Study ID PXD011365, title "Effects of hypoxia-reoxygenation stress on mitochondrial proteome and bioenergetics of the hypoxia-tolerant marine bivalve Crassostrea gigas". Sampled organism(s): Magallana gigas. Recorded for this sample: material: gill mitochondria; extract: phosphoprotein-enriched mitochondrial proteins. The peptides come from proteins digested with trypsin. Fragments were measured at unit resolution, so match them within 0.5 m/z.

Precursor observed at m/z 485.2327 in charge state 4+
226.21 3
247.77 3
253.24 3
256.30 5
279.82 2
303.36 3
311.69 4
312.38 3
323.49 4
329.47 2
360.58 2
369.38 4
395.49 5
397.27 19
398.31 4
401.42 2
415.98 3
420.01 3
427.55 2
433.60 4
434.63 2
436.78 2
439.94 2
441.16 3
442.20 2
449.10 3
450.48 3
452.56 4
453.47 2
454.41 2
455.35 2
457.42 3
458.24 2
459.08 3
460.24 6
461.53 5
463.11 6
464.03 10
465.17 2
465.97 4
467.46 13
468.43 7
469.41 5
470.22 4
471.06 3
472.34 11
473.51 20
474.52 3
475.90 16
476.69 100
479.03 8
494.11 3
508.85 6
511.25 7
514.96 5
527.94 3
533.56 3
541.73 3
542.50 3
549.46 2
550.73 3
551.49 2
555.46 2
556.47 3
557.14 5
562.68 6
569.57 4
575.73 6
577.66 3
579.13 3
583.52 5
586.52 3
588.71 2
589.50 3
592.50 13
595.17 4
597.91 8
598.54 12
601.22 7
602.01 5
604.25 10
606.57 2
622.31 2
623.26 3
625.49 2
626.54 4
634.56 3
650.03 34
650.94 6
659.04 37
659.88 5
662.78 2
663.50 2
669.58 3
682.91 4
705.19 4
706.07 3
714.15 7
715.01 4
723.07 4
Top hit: HDSGPQDTDHPKPEIHK (very high, 99%)
Modified residues: none | Molecular formula: C82H124N26O29 | Monoisotopic mass: 1936.9028 Da | Matched intensity: 12% | Bonds covered: 2 of 16 | Measured neutral mass: 1936.902 Da
Matched peaks: y3 = 397.27, y3 iso1 = 398.31, b6-H2O = 604.25, b6 = 622.31, y11 2+ = 659.04